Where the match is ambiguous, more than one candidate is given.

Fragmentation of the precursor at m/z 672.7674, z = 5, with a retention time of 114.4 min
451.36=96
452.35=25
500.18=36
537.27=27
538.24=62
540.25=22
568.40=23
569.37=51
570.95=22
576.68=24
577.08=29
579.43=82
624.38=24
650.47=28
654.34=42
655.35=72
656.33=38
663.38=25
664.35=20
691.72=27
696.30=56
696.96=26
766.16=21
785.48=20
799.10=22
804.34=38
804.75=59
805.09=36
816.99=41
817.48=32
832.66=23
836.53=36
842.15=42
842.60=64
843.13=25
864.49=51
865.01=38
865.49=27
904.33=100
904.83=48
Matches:
1. [iTRAQ8plex]-N[Deamidated]GFIQSLK[iTRAQ8plex]DDPSQSANVLGEAQK[iTRAQ8plex] (fair)
Measured neutral mass: 3358.801 Da
Fragment ions: 451.36 = y1, 579.43 = y2, 864.49 = b10 2+, 816.99 = y13 2+, 836.53 = y5, 650.47 = y3, 452.35 = y1 isotope, 624.38 = b3, 832.66 = y18 3+

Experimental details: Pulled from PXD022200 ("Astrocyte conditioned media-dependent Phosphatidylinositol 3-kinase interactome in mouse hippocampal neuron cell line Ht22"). Sample species: Mus musculus. Experimental condition: strain: Ht22; material: cells; extract: PI3K p85 immunoprecipitate; mixed channels: astrocyte conditioned media x3, cell-free media x3, blocking-peptide negative control. Cleavage enzyme: trypsin. Data were collected with CID fragmentation on Orbitrap Fusion. Fragment masses are of low resolution, good to about 0.5 m/z.